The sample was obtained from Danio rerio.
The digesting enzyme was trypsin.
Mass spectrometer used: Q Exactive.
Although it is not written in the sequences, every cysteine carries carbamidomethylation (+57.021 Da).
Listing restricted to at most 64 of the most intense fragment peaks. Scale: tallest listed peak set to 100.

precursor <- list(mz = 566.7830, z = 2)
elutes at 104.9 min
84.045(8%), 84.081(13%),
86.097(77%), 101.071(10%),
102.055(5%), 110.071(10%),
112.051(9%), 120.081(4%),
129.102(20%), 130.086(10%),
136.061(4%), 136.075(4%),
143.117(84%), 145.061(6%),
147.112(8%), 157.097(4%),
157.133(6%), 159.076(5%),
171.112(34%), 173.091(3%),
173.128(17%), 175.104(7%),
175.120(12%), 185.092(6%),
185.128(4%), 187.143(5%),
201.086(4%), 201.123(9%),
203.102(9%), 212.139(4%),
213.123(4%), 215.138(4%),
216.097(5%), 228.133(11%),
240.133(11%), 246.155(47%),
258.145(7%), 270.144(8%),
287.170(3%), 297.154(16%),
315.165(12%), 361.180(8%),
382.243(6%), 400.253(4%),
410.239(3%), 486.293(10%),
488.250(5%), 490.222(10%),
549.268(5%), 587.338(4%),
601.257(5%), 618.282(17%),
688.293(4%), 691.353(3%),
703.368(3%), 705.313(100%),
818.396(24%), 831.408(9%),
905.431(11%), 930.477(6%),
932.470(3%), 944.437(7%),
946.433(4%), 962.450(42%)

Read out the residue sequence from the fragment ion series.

From precursor m/z 566.7830 and charge 2+, the neutral mass comes to 1131.551 Da.

y series from the C-terminal end, starting value H2O + H+ (19.018):
y1 175.120: +156.102 = R
y2 246.155: +71.035 = A
y3 361.180: +115.025 = D
y4 490.222: +129.042 = E
y5 618.282: +128.060 = Q
y6 705.313: +87.031 = S
y7 818.396: +113.083 = L/I
y8 905.431: +87.035 = S
y9 962.450: +57.019 = G
What is left from the last y ion to MH+: 170.11 = a gap that could be A + V, or G + L/I

Take a proton (1.007) as the start and read the b series from the N-terminus:
b2 171.112: +170.105 = a gap that could be A + V, or G + L/I
b3 228.133: +57.021 = G
b4 315.165: +87.032 = S

These steps get as far as [170.105]GSLSQEDAR, leaving the gaps open. Mass does not tell L from I, so L stands for either.

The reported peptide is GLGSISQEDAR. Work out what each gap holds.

Gap 170.105 -> GL (170.106)
Whole peptide: calculated 1131.552 Da, measured 1131.551.

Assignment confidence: 99%
Identified fragments:
* 84.045 = E-H2O immonium
* 86.097 = L/I immonium
* 101.071 = Q immonium
* 102.055 = E immonium
* 143.117 = a2
* 145.061 = internal-GS
* 171.112 = b2
* 173.128 = internal-SI-CO
* 175.120 = y1
* 201.123 = internal-SI
* 216.097 = internal-SQ
* 228.133 = b3
* 240.133 = internal-LGS-H2O
* 246.155 = y2
* 258.145 = internal-LGS
* 287.170 = a4
* 297.154 = b4-H2O
* 315.165 = b4
* 361.180 = y3
* 410.239 = b5-H2O
* 490.222 = y4
* 601.257 = y5-NH3
* 618.282 = y5
* 688.293 = y6-NH3
* 705.313 = y6
* 818.396 = y7
* 905.431 = y8
* 944.437 = y9-H2O
* 962.450 = y9